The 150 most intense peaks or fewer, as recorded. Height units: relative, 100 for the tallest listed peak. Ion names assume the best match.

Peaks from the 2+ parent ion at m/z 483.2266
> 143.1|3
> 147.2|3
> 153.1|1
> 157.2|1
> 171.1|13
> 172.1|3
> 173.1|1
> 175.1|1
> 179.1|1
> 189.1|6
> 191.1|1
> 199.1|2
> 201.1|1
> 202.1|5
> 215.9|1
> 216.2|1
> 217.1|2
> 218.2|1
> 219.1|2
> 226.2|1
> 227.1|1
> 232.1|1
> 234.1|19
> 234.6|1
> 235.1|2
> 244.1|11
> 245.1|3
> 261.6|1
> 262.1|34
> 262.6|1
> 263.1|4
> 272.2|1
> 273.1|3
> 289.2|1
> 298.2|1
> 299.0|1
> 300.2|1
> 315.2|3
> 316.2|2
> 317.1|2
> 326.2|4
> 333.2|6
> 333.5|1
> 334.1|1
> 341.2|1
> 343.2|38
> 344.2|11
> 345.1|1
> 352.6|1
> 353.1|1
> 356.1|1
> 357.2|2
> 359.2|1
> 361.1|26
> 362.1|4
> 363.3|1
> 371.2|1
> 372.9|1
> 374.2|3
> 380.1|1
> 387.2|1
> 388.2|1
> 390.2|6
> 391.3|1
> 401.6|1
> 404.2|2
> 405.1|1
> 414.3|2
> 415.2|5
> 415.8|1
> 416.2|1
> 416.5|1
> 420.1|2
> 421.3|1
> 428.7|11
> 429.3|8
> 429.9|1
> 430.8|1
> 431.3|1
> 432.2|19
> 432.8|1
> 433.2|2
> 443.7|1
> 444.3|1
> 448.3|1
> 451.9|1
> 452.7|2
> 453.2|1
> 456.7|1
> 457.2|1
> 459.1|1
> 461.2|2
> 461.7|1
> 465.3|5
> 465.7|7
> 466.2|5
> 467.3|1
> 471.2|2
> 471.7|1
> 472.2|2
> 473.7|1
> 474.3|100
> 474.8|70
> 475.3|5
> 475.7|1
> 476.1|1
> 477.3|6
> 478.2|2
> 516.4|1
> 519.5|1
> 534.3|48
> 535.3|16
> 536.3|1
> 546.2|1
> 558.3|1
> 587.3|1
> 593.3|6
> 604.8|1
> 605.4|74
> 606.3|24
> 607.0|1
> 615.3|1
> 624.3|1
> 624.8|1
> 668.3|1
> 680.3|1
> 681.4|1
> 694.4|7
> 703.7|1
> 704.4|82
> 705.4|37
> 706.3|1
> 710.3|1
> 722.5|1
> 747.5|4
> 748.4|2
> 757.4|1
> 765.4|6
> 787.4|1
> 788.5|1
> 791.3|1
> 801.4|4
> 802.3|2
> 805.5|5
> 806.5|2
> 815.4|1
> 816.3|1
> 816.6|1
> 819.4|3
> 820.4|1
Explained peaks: 147.2 y1+ +K, 390.2 y3+ +GW, 477.3 y4+ +S, 534.3 y5+ +G, 605.4 y6+ +A, 704.4 y7+ +V, 805.5 y8+ +T, 262.1 b2+ +C(cam)T, 361.1 b3+ +V, 432.2 b4+ +A, 819.4 b8+, 315.2 y2-H2O+, 244.1 b2-H2O+, 343.2 b3-H2O+, 414.3 b4-H2O+, 801.4 b8-H2O+, 234.1 a2+, 474.3 prec-H2O++, 362.1 b3+ isotope, 391.3 y3+ isotope, 478.2 y4+ isotope, 535.3 y5+ isotope, 606.3 y6+ isotope, 705.4 y7+ isotope, 802.3 b8-H2O+ isotope, 806.5 y8+ isotope, 820.4 b8+ isotope
Ranked matches:
* C(cam)TVAGSGWK | secure
PTMs: carbamidomethylation on C1 | Monoisotopic mass: 964.4437 Da | Precursor error: -5.2 ppm | Matched intensity: 66% | Bonds covered: 7 of 8 | Source protein: Uncharacterized protein (AB1Y20_000961, A0AB34KAM7) | Taxon: Prymnesium parvum | Measured neutral mass: 964.439 Da | Order not fixed by the main ion series: G7-W8

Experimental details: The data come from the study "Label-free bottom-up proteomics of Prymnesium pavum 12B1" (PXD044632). The sample comes from Prymnesium parvum. Sample conditions: strain: 12B1; material: lyophilized cell pellet; extract: tryptic peptides (urea/SDS lysate). Proteins were subjected to digestion with trypsin. Acquisition: CID on Orbitrap Fusion. MS2 resolution: low (0.5 m/z tolerance).